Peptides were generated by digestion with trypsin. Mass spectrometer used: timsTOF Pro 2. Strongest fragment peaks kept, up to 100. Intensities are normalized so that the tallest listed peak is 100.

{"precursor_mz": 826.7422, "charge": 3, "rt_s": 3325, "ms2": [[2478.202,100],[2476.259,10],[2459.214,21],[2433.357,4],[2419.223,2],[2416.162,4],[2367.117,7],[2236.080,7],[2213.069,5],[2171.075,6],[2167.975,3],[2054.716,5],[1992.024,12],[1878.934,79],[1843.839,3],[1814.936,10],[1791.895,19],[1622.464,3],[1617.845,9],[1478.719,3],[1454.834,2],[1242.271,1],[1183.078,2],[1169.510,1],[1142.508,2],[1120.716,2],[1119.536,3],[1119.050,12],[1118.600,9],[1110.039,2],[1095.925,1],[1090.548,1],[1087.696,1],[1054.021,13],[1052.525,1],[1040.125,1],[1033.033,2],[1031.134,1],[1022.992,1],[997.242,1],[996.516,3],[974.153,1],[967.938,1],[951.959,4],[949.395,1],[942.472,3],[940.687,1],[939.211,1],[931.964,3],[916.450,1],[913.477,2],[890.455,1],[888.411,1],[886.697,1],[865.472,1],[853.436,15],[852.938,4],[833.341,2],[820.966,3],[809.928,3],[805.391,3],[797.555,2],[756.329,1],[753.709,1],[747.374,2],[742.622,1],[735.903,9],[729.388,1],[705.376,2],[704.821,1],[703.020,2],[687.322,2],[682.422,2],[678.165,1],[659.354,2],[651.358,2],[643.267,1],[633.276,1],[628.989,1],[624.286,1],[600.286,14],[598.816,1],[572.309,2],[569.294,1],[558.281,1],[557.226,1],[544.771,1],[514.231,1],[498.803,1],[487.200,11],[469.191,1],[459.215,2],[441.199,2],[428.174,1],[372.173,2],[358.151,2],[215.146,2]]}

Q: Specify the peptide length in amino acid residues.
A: The peptide is 23 residues long.

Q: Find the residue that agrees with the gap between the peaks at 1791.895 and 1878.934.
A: Spacing 87.039 -> serine (S), residue mass 87.032.

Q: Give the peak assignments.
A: y6 682.422, y9^2 498.803, y14^2 735.903, y15 1617.845, y16^2 852.938, y17 1791.895, y18 1878.934, y19 1992.024, y19^2 996.516, y20^2 1054.021, y20^3 703.020, y21 2236.080, y22^2 1183.078, b3 372.173, b4 487.200, b5 600.286, b6 687.322, y18-CH4SO 1814.936, y21-NH3^2 1110.039, b4-H2O 469.191, b7-H2O 756.329, prec 2478.202

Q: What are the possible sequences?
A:
#1 LEEDISSSM[+15.9949]TNSTAASRPPVTLR: almost certain, 99%